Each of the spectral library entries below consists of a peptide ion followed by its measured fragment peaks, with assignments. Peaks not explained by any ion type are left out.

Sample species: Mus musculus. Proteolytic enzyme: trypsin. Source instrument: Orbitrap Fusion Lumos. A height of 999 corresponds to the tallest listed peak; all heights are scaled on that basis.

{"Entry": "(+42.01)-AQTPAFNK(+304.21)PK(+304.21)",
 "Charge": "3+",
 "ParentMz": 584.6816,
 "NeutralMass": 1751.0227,
 "peakList": [[114.055, 161, "b(1)"], [120.080, 112, "imm F"], [214.118, 55, "a(2)"], [242.113, 348, "b(2)"], [270.144, 44, "int(TPA)"], [305.214, 358, "whole tag"], [316.165, 42, "int(PAF)"], [325.150, 54, "b(3)-H2O"], [343.160, 80, "b(3)"], [430.208, 39, "int(PAFN)"], [451.319, 403, "y(1)"], [530.362, 35, "y(2)-H2O"], [547.861, 64, "y(4)^2+"], [548.371, 999, "y(2)"], [694.418, 52, "int(FNK(+304.21))"], [862.508, 220, "int(PAFNK(+304.21))"], [980.673, 97, "y(3)"], [1241.783, 155, "y(5)"], [1312.818, 65, "y(6)"], [1409.872, 165, "y(7)"]]}
Match confidence: 99%

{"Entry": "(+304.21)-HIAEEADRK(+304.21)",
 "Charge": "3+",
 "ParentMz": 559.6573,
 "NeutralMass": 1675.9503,
 "peakList": [[110.071, 333, "imm H"], [305.214, 528, "whole tag"], [414.279, 356, "a(1)"], [442.274, 999, "b(1)"], [451.320, 338, "y(1)"], [527.362, 109, "a(2)"], [555.358, 362, "b(2)"], [590.395, 157, "y(2)-NH3"], [607.421, 428, "y(2)"], [626.395, 264, "b(3)"], [755.437, 243, "b(4)"], [793.485, 242, "y(4)"], [884.480, 173, "b(5)"], [922.528, 223, "y(5)"], [1051.569, 110, "y(6)"], [1070.534, 105, "b(7)"], [1105.579, 97, "y(7)-NH3"], [1122.607, 533, "y(7)"], [1235.691, 403, "y(8)"]]}
Match confidence: 99%

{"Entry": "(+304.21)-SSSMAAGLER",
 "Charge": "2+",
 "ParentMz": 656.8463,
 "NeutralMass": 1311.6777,
 "peakList": [[112.087, 74, "imm R-NH3"], [158.092, 133, "y(1)-NH3"], [175.119, 999, "y(1)"], [200.103, 53, "int(AAG)"], [242.150, 55, "int(AGL)"], [287.135, 159, "y(2)-NH3"], [304.161, 70, "y(2)"], [305.214, 202, "whole tag"], [371.193, 47, "int(AGLE)"], [392.246, 95, "b(1)"], [400.219, 55, "y(3)-NH3"], [457.241, 76, "y(4)-NH3"], [474.267, 126, "y(4)"], [528.278, 85, "y(5)-NH3"], [545.304, 105, "y(5)"], [548.300, 172, "b(3)-H2O"], [566.310, 181, "b(3)"], [616.341, 144, "y(6)"], [669.355, 72, "a(4)"], [697.350, 334, "b(4)"], [747.380, 153, "y(7)"], [768.388, 280, "b(5)"], [834.414, 104, "y(8)"], [839.425, 140, "b(6)"], [896.446, 337, "b(7)"], [921.445, 136, "y(9)"], [1009.527, 52, "b(8)"]]}
Match confidence: 99%

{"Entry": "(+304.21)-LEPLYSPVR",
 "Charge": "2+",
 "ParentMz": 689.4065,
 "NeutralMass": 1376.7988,
 "peakList": [[136.075, 295, "imm Y"], [158.092, 58, "y(1)-NH3"], [175.119, 436, "y(1)"], [257.160, 47, "y(2)-NH3"], [305.214, 611, "whole tag"], [354.213, 301, "y(3)-NH3"], [371.240, 155, "y(3)"], [374.207, 97, "int(PLY)"], [390.303, 148, "a(1)"], [418.298, 301, "b(1)"], [441.245, 120, "y(4)-NH3"], [458.271, 98, "y(4)"], [461.238, 109, "int(PLYS)"], [519.345, 51, "a(2)"], [547.340, 376, "b(2)"], [621.334, 70, "y(5)"], [644.392, 59, "b(3)"], [729.481, 96, "a(4)"], [757.476, 239, "b(4)"], [814.443, 98, "y(7)-NH3"], [831.470, 999, "y(7)"], [920.538, 71, "b(5)"], [942.497, 48, "y(8)-H2O"], [960.511, 121, "y(8)"], [989.560, 52, "b(6)-H2O"], [1007.570, 56, "b(6)"]]}
Match confidence: 99%